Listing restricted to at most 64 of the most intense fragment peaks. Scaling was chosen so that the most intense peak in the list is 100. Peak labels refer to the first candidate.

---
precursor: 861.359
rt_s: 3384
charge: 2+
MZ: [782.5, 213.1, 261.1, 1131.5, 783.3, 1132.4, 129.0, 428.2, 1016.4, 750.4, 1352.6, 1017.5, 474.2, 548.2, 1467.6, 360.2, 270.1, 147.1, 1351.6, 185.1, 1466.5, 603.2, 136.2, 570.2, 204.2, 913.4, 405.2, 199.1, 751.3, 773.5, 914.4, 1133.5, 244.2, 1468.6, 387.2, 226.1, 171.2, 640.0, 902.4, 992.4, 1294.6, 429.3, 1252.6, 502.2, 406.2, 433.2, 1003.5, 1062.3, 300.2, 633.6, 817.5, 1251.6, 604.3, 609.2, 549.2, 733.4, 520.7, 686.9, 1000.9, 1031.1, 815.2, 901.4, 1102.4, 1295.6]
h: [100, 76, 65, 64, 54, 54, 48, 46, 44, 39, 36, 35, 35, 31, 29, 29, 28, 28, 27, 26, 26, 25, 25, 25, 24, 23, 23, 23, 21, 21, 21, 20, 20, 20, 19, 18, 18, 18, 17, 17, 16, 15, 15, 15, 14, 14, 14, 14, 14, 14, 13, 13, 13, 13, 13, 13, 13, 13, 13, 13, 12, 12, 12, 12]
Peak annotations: 782.5 -> y14++, 261.1 -> y3, 1131.5 -> y10, 1132.4 -> y10 M+1, 129.0 -> y1-H2O, 428.2 -> b5, 1016.4 -> y9, 750.4 -> y7, 1017.5 -> y9 M+1, 474.2 -> y5, 360.2 -> y4, 147.1 -> y1, 1351.6 -> y12, 1466.5 -> y13, 603.2 -> y6, 136.2 -> Y immonium, 204.2 -> y2, 913.4 -> y8, 751.3 -> y7 M+1, 773.5 -> y14-H2O++, 244.2 -> y3-NH3, 1294.6 -> y11, 429.3 -> b5 M+1, 604.3 -> y6 M+1, 1295.6 -> y11 M+1
Best match: ASPDGYDCYFENVGGK
Probability correct: 0.99
Modifications: none
Theoretical neutral mass: 1720.7039 Da

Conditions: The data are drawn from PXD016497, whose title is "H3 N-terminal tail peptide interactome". The specimen is from Xenopus laevis. Sample conditions: material: egg extract; extract: biotinylated H3.3 N-terminal tail peptide pull-down, streptavidin beads. Digested with trypsin. Fragmentation: HCD; instrument: Orbitrap Fusion. Fragment masses are of low resolution, good to about 0.5 m/z.